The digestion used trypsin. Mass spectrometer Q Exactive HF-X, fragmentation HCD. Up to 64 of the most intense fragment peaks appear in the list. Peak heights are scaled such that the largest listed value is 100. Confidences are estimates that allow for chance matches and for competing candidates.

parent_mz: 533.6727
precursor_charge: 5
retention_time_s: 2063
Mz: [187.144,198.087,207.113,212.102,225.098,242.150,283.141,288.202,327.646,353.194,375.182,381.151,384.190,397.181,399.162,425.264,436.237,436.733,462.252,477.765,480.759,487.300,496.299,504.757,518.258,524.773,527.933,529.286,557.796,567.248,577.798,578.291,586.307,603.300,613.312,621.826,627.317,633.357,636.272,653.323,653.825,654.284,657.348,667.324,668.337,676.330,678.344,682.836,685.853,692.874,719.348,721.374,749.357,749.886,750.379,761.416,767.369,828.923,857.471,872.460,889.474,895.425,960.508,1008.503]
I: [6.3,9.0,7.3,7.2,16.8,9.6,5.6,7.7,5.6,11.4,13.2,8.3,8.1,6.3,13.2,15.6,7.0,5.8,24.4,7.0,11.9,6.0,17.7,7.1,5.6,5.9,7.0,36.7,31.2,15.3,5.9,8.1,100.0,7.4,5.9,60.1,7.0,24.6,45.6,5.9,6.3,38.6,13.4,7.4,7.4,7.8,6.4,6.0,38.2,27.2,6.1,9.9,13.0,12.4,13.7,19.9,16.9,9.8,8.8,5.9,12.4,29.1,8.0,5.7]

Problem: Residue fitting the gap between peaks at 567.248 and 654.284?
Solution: They sit 87.036 apart, and that matches serine (S) (residue mass 87.032).

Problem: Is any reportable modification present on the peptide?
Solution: No, nothing to report.

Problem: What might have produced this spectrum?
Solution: SHSSPASLQLGTGAGAAGGPAQQHAHLR
Est. probability: 0.99

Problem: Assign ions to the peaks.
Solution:
  288.20 y2
  425.26 y3
  496.30 y4
  633.36 y5
  761.42 y6
  889.47 y7
  960.51 y8
  480.76 y8++
  529.29 y9++
  353.19 y9+++
  557.80 y10++
  586.31 y11++
  621.83 y12++
  657.35 y13++
  685.85 y14++
  721.37 y15++
  749.89 y16++
  828.92 y18++
  225.10 b2
  399.16 b4
  567.25 b6
  654.28 b7
  327.65 b7++
  767.37 b8
  384.19 b8++
  895.43 b9
  1008.50 b10
  504.76 b10++
  676.33 b15++
  436.73 y7-NH3++
  577.80 y11-NH3++
  613.31 y12-NH3++
  381.15 b4-H2O
  636.27 b7-H2O
  749.36 b8-H2O
  375.18 b8-H2O++
  603.30 b13-H2O++
  667.32 b15-H2O++
  212.10 int(GGP)
  242.15 int(LQ)
  283.14 int(AGGP)

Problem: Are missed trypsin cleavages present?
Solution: The peptide contains none.

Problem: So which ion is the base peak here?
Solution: At m/z 586.307 the ion is y11++, which denotes the last 11 residues (GGPAQQHAHLR), charge 2+.